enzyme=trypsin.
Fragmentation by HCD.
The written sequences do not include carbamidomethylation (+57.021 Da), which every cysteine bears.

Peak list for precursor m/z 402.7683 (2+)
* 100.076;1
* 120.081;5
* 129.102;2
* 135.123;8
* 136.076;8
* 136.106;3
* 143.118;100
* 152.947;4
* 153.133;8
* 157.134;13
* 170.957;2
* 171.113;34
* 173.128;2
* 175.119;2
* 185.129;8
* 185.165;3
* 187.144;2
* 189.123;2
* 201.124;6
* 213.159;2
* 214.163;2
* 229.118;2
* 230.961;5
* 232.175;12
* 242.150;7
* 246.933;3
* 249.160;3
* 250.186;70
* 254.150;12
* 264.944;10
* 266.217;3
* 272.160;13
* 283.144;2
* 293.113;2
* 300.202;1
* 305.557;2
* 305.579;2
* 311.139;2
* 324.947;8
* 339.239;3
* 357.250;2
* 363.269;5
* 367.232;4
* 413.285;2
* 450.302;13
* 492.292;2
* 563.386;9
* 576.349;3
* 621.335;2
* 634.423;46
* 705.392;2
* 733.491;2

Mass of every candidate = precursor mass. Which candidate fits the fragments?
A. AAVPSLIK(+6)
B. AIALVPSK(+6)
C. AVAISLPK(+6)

Answer: C
Tally of matched b and y ions: 5 for A, 3 for B and 9 for C.

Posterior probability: 0.99
Fragment assignments:
153.133: y1+
250.186: y2+
363.269: y3+
450.302: y4+
563.386: y5+
634.423: y6+
733.491: y7+
171.113: b2+
242.150: b3+
135.123: y1-H2O+
136.106: y1-NH3+
232.175: y2-H2O+
143.118: a2+
157.134: internal-AI-CO
173.128: internal-IS-CO
185.129: internal-AI
201.124: internal-IS
254.150: internal-AIS-H2O
272.160: internal-AIS